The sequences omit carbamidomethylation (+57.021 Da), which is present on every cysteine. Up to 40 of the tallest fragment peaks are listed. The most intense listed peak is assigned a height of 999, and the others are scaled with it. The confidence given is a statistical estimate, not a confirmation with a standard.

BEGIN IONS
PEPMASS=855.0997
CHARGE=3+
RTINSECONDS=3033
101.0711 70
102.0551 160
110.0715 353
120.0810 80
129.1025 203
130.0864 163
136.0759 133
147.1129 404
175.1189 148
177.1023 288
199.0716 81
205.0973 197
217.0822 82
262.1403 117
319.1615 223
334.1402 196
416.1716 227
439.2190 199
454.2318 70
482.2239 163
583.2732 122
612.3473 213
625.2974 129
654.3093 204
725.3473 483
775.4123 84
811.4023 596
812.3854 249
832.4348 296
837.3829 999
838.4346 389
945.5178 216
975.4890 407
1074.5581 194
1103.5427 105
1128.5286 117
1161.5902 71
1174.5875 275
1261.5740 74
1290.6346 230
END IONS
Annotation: 147.11: y1 | 262.14: y2 | 319.16: y3 | 482.22: y4 | 583.27: y5 | 654.31: y6 | 725.35: y7 | 838.43: y8 | 975.49: y9 | 1103.54: y10 | 1174.59: y11 | 612.35: b5 | 775.41: b6 | 832.43: b7 | 945.52: b8 | 1074.56: b9 | 1161.59: b10 | 1290.63: b11 | 129.10: y1-H2O | 130.09: y1-NH3 | 199.07: int ES-H2O | 217.08: int ES | 101.07: imm. Q | 102.06: imm. E | 110.07: imm. H | 136.08: imm. Y
Rank 1: RLVQDYGLESEVAQHLAATYGDK [0.99]
Intensity explained: 60% | Protein: Glycerol-3-phosphate dehydrogenase, mitochondrial (GPD2, P43304) | Organism: Homo sapiens | Observed mass: 2562.277 Da | Residues whose order the peaks leave open: R1-D5

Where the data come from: The sample under study is from Homo sapiens. Experimental condition: clinical group: histologically normal; time: adult; material: monocytes; extract: basic reversed-phase peptide fractionation; method: basic reversed-phase fractionation, LTQ Orbitrap Velos; fraction: 12. The experiment used HCD for fragmentation.